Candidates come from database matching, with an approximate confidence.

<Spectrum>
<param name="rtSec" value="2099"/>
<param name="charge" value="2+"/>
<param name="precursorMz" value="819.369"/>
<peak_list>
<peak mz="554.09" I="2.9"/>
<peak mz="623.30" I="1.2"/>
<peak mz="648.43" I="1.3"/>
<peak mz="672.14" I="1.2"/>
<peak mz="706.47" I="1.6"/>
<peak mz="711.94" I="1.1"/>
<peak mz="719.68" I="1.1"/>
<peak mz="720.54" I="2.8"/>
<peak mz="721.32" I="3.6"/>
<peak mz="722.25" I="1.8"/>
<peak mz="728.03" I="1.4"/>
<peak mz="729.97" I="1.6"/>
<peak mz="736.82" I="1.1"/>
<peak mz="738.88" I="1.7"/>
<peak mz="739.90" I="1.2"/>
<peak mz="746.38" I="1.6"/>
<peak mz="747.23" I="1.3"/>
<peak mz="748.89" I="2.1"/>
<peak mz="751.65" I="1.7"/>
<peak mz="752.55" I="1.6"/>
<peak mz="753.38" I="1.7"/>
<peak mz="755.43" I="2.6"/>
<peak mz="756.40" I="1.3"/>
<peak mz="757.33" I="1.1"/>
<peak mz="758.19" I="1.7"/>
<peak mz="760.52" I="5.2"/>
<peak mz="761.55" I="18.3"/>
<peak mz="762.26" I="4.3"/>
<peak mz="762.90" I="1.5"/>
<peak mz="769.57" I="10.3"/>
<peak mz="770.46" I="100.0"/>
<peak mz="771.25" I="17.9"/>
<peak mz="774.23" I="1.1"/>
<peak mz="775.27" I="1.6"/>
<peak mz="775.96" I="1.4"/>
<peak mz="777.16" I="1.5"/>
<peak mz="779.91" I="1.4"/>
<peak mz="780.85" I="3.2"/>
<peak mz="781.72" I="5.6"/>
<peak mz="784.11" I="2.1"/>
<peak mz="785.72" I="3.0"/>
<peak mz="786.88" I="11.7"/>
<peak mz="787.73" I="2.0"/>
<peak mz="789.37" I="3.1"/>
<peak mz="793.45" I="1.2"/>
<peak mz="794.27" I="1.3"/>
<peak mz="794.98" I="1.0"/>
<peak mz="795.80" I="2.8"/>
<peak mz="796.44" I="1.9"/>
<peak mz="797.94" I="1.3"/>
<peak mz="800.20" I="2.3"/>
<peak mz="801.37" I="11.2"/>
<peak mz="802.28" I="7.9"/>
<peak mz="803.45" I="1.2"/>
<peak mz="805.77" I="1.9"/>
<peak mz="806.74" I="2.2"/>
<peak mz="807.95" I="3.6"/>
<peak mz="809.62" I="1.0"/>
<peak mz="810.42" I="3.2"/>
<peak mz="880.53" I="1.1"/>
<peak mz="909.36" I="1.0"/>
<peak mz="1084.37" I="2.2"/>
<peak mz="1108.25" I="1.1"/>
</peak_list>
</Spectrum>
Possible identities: {"NRAPDS[Phospho]GAEVEREK": 0.98}
Bond coverage: 4 of 13 | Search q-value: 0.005 | Protein match: Microtubule-associated protein 1A (Map1a, Q9QYR6) | Residues: 606-619 | Species: Mus musculus | Order not fixed by the main ion series: R2-D5, G7-A8, E9-K14
Labelled peaks:
* 770.46 = p-H3PO4++
* 762.26 = y13++
* 721.32 = b6+
* 810.42 = p-H2O++
* 789.37 = y6+
* 554.09 = b5+
* 1084.37 = y9+
* 722.25 = b6+ M+1

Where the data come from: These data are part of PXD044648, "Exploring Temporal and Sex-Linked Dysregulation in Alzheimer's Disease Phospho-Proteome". The origin of the sample is Mus musculus. Hippocampus lysed in 2% SDS with protease/phosphatase inhibitors, FASP digestion with LysC/trypsin, C18 desalting, TiO2 phosphopeptide enrichment; 300 ng injected, randomized; NanoAcquity UPLC with Orbitrap Elite LC-MS/MS. Recorded for this sample: material: hippocampus; time: 9 months of age; extract: TiO2-enriched phosphopeptides. Digested with trypsin. The mass spectrometer used was LTQ Orbitrap Elite, with CID as the fragmentation method. MS2 resolution: low (0.5 m/z tolerance).